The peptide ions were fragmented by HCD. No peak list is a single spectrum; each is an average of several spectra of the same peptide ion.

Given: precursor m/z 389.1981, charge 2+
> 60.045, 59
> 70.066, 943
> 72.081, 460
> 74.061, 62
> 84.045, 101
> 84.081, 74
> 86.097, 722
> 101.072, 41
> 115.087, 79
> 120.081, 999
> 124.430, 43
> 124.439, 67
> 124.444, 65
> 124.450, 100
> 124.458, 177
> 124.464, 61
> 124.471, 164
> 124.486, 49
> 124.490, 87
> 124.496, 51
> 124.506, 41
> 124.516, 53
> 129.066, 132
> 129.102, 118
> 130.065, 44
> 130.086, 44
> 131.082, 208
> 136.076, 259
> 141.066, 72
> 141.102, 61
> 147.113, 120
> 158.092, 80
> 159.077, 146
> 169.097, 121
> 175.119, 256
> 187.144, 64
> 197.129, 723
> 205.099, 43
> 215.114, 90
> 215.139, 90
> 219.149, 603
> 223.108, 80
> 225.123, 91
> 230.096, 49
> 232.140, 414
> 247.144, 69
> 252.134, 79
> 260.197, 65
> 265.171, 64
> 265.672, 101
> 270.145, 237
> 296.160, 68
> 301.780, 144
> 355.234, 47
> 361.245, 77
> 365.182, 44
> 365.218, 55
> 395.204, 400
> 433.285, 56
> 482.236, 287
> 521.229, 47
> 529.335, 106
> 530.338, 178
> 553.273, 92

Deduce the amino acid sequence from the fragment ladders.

The precursor is at m/z 389.1981, its charge is 2+, and its neutral mass is 776.382 Da.

y ladder, starting at 19.018 for water plus a proton, read from the C-terminus:
y1 175.119: +156.101 = R
y2 232.140: +57.021 = G
y3 395.204: +163.064 = Y
y4 482.236: +87.032 = S
y5 553.273: +71.037 = A
From the final y ion to the whole peptide (MH+): 224.12 = residues left unassigned

In the b series, reading runs from the N-terminus and begins at a proton (1.007):
b ion 225.123: +224.116 = residues left unassigned
b ion 296.160: +71.037 = A

What the steps support is (224.116 Da)ASYGR; they leave the rest open.

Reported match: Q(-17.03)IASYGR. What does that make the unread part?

Gap 224.116 -> Q(-17.03)I (224.116)
Peptide mass: 776.382 Da (calculated).

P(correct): 99%
Explained peaks:
175.119 y1
232.140 y2
395.204 y3
482.236 y4
553.273 y5
225.123 b2
296.160 b3
158.092 y1-NH3
215.114 y2-NH3
365.182 b4-H2O
84.045 a1
197.129 a2
60.045 imm(S)
86.097 imm(L/I)
136.076 imm(Y)